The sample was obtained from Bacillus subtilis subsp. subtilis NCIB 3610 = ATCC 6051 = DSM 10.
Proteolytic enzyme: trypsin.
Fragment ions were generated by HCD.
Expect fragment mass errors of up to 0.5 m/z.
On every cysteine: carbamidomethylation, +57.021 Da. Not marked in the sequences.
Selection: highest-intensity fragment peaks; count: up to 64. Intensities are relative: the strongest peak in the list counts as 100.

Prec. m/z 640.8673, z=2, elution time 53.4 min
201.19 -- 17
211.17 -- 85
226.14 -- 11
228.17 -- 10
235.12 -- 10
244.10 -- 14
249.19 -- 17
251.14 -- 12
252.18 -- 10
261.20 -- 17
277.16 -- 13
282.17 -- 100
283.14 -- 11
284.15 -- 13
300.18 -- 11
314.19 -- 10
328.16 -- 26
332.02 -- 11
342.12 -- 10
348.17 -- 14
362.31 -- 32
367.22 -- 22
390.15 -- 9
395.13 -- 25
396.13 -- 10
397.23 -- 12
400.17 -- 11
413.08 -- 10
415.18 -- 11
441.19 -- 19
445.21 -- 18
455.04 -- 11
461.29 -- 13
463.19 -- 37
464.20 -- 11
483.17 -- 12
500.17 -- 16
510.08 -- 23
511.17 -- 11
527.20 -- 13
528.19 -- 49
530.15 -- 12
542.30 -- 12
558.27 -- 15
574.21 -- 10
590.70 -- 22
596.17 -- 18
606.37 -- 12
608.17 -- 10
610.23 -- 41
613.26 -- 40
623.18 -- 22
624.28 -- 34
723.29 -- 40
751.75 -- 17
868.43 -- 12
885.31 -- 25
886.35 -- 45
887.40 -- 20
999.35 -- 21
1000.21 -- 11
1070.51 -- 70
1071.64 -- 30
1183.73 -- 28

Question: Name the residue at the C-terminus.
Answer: Lysine (K)

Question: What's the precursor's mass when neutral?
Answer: Neutral mass = 2 × (m/z − 1.00728) = 1279.720 Da.

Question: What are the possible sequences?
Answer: PLALYLFTTNK (confidence 0.99)

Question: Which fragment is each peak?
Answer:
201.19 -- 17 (unknown)
211.17 -- 85 (b2)
226.14 -- 11 (unknown)
228.17 -- 10 (unknown)
235.12 -- 10 (unknown)
244.10 -- 14 (y2-NH3)
249.19 -- 17 (unknown)
251.14 -- 12 (unknown)
252.18 -- 10 (unknown)
261.20 -- 17 (y2)
277.16 -- 13 (unknown)
282.17 -- 100 (b3)
283.14 -- 11 (unknown)
284.15 -- 13 (unknown)
300.18 -- 11 (unknown)
314.19 -- 10 (unknown)
328.16 -- 26 (unknown)
332.02 -- 11 (unknown)
342.12 -- 10 (unknown)
348.17 -- 14 (unknown)
362.31 -- 32 (y3 or y6^2)
367.22 -- 22 (a4)
390.15 -- 9 (unknown)
395.13 -- 25 (b4)
396.13 -- 10 (unknown)
397.23 -- 12 (unknown)
400.17 -- 11 (unknown)
413.08 -- 10 (unknown)
415.18 -- 11 (unknown)
441.19 -- 19 (unknown)
445.21 -- 18 (y4-H2O)
455.04 -- 11 (unknown)
461.29 -- 13 (unknown)
463.19 -- 37 (y4)
464.20 -- 11 (y4 iso1)
483.17 -- 12 (unknown)
500.17 -- 16 (y8^2)
510.08 -- 23 (unknown)
511.17 -- 11 (unknown)
527.20 -- 13 (unknown)
528.19 -- 49 (unknown)
530.15 -- 12 (unknown)
542.30 -- 12 (unknown)
558.27 -- 15 (b5)
574.21 -- 10 (unknown)
590.70 -- 22 (unknown)
596.17 -- 18 (unknown)
606.37 -- 12 (unknown)
608.17 -- 10 (unknown)
610.23 -- 41 (y5)
613.26 -- 40 (unknown)
623.18 -- 22 (unknown)
624.28 -- 34 (unknown)
723.29 -- 40 (y6)
751.75 -- 17 (unknown)
868.43 -- 12 (y7-H2O)
885.31 -- 25 (unknown)
886.35 -- 45 (y7)
887.40 -- 20 (y7 iso1)
999.35 -- 21 (y8)
1000.21 -- 11 (y8 iso1)
1070.51 -- 70 (y9)
1071.64 -- 30 (y9 iso1)
1183.73 -- 28 (y10)

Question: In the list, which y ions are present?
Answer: y2, y4, y5, y6, y7, y8, y9 and y10.